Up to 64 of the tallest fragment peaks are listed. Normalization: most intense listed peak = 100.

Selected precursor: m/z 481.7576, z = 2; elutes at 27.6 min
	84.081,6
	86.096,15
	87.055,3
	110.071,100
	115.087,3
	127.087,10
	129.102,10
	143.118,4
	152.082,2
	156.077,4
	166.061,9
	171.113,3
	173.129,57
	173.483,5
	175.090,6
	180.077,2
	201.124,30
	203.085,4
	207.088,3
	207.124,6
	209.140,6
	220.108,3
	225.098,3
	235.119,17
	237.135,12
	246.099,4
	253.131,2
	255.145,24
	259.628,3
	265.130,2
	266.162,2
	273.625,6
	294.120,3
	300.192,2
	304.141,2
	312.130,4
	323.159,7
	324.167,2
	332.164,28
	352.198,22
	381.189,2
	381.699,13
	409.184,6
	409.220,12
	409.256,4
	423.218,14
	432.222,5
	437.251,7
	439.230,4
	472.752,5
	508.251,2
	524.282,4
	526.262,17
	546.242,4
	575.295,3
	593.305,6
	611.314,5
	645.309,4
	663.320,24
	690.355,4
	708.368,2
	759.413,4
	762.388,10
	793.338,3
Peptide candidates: {"SLVHSSPHV": "firm, 99%"}
Error: +2.6 ppm
Bond coverage: 7 of 8
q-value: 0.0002
Protein match: Prostaglandin F2 receptor negative regulator (PTGFRN, Q9P2B2)
Protein positions: 338-346
Species: Homo sapiens
Ion assignments: 86.10 = immonium L/I; 110.07 = immonium H; 173.13 = a2; 201.12 = b2; 207.09 = int HS-H2O; 207.12 = int PH-CO; 225.10 = int HS; 235.12 = int PH; 237.14 = y2-H2O; 255.15 = y2; 294.12 = int HSS-H2O; 300.19 = b3; 312.13 = int HSS; 323.16 = y6-H2O 2+; 324.17 = int VHS; 332.16 = y6 2+; 352.20 = y3; 381.70 = y7 2+; 409.18 = int HSSP; 409.26 = a4; 423.22 = b8 2+; 437.25 = b4; 439.23 = y4; 472.75 = p-H2O 2+; 508.25 = y5-H2O; 524.28 = b5; 526.26 = y5; 593.31 = b6-H2O; 611.31 = b6; 645.31 = y6-H2O; 663.32 = y6; 690.36 = b7-H2O; 708.37 = b7; 762.39 = y7

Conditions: Material from Homo sapiens was analysed. The sample: run type: fraction series; strain: SK-N-MC expressing HLA-A*02:01; material: cells; health: Ewing sarcoma; treatment: interferon gamma; dose: 100 IU/mL; time: 24 h; extract: HLA class I peptides (bb7.2 immunoprecipitation); fraction: 2. Which protease was used? None; the peptides were measured undigested. How were the spectra acquired? On Orbitrap Fusion, using HCD.